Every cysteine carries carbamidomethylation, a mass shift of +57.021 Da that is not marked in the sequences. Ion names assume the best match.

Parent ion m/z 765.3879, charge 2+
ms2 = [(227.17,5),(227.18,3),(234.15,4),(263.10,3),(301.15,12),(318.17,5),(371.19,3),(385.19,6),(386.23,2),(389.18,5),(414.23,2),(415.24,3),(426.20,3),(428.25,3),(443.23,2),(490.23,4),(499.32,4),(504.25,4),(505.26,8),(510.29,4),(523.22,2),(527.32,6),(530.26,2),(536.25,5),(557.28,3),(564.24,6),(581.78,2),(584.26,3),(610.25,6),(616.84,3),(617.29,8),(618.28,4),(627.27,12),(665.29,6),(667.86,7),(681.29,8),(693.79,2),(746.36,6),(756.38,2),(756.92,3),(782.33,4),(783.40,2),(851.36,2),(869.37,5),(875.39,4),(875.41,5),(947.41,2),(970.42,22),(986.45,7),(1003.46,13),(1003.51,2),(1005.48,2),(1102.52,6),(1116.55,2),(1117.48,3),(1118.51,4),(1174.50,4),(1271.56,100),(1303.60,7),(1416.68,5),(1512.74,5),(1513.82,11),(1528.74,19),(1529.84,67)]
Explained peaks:
318.17 y3 +GNK
504.25 y4 +W
746.36 y6 +QN
1003.46 y8 +QE
1102.52 y9 +V
1303.60 y11 +SN
1416.68 y12 +L
227.18 b2 +IL
428.25 b4 +SN
527.32 b5 +V
301.15 y3-NH3
510.29 b5-NH3
499.32 a5
756.38 prec-H2O^2
Top hit: ILSNVQEQNWGNK, probability 0.99
Molecular formula: C66H104N20O22 | Precursor error: -1.4 ppm | Matched intensity: 17% | Bond coverage: 7 of 12 | Source protein: DUF1800 domain-containing protein (CCNA_02497, A0A0H3CAT6) | Species: Caulobacter vibrioides | Measured neutral mass: 1528.761 Da

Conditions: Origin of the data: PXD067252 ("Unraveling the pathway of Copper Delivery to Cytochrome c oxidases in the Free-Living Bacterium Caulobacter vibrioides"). Source organism: Caulobacter vibrioides NA1000. Conditions of this sample: strain: NA1000; material: whole cells. The proteins were cleaved with trypsin. Data acquired on timsTOF Pro.